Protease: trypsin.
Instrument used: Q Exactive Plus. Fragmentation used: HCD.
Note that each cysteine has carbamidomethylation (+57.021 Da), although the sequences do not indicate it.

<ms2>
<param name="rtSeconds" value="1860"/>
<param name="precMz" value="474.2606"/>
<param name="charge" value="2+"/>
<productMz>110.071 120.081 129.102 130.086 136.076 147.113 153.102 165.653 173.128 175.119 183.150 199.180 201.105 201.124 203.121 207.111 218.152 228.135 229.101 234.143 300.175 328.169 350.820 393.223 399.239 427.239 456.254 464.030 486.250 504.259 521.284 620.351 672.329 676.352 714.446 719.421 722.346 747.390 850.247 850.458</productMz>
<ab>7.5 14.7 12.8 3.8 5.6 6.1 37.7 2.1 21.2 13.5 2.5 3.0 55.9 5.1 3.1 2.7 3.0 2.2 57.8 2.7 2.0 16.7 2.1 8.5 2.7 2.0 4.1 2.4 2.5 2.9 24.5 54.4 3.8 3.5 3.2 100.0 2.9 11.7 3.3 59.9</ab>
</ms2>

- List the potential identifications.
  PMVVQFAR
Conf.: 99%

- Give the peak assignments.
  imm F at 120.081 | y(1) at 175.119 | a(2) at 201.105 | internal VQ at 228.135 | b(2) at 229.101 | a(3) at 300.175 | b(3) at 328.169 | y(3) at 393.223 | b(4) at 427.239 | y(4)-NH3 at 504.259 | y(4) at 521.284 | y(5) at 620.351 | y(6) at 719.421 | y(7) at 850.458

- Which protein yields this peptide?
  RNA-binding region-containing protein 3 (RNPC3, Q96LT9), residues 495 to 502.